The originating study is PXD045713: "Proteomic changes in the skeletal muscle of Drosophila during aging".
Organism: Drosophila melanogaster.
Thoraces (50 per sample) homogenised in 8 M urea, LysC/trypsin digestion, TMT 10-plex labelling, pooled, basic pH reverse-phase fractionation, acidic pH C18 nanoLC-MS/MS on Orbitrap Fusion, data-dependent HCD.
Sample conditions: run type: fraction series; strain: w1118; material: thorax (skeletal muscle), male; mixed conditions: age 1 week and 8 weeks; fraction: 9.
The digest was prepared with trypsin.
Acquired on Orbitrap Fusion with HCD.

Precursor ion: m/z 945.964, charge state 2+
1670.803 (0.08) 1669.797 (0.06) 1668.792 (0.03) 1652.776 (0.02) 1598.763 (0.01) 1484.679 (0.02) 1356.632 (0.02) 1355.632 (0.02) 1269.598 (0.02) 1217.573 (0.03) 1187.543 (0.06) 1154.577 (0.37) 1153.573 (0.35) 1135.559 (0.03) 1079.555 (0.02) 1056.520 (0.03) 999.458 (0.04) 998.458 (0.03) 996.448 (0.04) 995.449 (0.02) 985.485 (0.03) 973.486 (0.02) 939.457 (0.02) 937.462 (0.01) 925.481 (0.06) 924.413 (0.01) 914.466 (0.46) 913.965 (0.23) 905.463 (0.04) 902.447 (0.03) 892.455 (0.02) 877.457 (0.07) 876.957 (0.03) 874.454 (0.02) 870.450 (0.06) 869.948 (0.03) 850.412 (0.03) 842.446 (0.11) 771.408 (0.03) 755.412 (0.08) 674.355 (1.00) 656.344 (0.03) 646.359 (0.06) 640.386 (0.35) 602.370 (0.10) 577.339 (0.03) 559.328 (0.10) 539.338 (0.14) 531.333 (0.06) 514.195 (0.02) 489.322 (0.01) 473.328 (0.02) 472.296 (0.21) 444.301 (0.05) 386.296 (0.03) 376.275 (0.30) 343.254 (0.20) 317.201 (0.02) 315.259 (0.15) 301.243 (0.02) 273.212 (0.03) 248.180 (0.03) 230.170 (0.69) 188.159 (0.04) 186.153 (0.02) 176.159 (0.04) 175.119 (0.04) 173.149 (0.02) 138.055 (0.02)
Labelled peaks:
  376.28 y1+
  539.34 y2+
  640.39 y3+
  755.41 y4+
  842.45 y5+
  973.49 y6+
  1217.57 y8+
  343.25 b1+
  472.30 b2+
  559.33 b3+
  674.36 b4+
  771.41 b5+
  1056.52 y7-CH4SO+
  1153.57 y8-CH4SO+
  1355.63 y10-CH4SO+
  1484.68 y11-CH4SO+
  656.34 b4-H2O+
  985.49 b7-CH4SO+
  1187.54 b9-CH4SO+
  315.26 a1+
  444.30 a2+
  531.33 a3+
  646.36 a4+
  913.97 p-CH4SO++
  230.17 cleaved tag
  914.47 p-CH4SO++ iso1
  1154.58 y8-CH4SO+ iso1
  1356.63 y10-CH4SO+ iso1
Rank 1: (+229.16)-LESDPM(+15.99)MSDTYK(+229.16)
Posterior probability: 0.55
Close rivals: (+229.16)-LESDPMM(+15.99)SDTYK(+229.16) (0.40)
Too few site-determining ions to place the modification firmly.
Protein match: Fasciclin-1 (Fas1, P10674) | Protein positions: 474-485 | Species: Drosophila melanogaster | Neutral mass: 1889.913 Da